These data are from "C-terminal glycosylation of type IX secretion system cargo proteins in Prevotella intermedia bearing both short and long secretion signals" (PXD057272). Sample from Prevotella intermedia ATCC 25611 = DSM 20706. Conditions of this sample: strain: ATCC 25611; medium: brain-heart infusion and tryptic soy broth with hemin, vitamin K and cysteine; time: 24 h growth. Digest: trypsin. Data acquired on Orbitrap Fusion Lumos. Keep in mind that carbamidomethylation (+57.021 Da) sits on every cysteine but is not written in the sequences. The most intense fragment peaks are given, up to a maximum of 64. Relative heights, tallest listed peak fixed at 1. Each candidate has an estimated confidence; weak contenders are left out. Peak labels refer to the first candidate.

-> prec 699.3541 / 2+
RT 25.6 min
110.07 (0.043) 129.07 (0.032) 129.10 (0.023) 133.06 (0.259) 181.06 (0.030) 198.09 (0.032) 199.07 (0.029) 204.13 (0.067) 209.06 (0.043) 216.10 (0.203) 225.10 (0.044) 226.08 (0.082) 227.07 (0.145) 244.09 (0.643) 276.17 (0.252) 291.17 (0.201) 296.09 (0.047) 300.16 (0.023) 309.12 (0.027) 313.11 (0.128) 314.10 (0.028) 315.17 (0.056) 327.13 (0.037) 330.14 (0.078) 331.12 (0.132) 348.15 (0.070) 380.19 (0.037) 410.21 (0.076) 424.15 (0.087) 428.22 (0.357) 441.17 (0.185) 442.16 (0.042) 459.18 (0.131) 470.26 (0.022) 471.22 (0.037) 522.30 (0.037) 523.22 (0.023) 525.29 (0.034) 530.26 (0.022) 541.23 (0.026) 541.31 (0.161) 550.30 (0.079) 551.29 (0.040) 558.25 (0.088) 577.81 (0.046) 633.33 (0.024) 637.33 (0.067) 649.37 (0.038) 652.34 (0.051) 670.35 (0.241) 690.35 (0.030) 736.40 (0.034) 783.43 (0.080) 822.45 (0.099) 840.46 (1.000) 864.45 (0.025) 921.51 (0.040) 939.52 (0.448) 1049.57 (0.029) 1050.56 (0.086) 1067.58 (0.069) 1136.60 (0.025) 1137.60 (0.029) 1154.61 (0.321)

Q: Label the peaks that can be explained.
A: 204.13 = y2, 291.17 = y3, 428.22 = y4, 541.31 = y5, 670.35 = y6, 783.43 = y7, 840.46 = y8, 939.52 = y9, 470.26 = y9^2, 1067.58 = y10, 1154.61 = y11, 577.81 = y11^2, 244.09 = b2, 331.12 = b3, 459.18 = b4, 558.25 = b5, 129.10 = y1-H2O, 410.21 = y4-H2O, 652.34 = y6-H2O, 822.45 = y8-H2O, 921.51 = y9-H2O, 1049.57 = y10-H2O, 1050.56 = y10-NH3, 525.29 = y10-H2O^2, 1136.60 = y11-H2O, 1137.60 = y11-NH3, 633.33 = y12-NH3^2, 226.08 = b2-H2O, 227.07 = b2-NH3, 313.11 = b3-H2O, 314.10 = b3-NH3, 441.17 = b4-H2O, 442.16 = b4-NH3, 541.23 = b5-NH3, 216.10 = a2, 530.26 = a5, 690.35 = p-H2O^2, 225.10 = int(HS), 300.16 = int(GIE), 315.17 = int(SQV), 380.19 = int(EIH), 110.07 = H immonium

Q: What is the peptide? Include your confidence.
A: DQSQVGIEIHSGK (99%)

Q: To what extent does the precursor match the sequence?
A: The mass error is -0.7 ppm, as the calculated m/z is 699.3546.

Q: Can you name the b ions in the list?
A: b2, b3, b4 and b5.

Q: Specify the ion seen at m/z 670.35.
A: m/z 670.35 corresponds to y6, i.e. the last 6 residues (EIHSGK), charge 1+.

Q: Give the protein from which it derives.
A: Pseudouridine synthase (CTM62_03555, A0A2D3L5P7), residues 437 to 449; the same sequence is also encoded elsewhere (other genes: 9).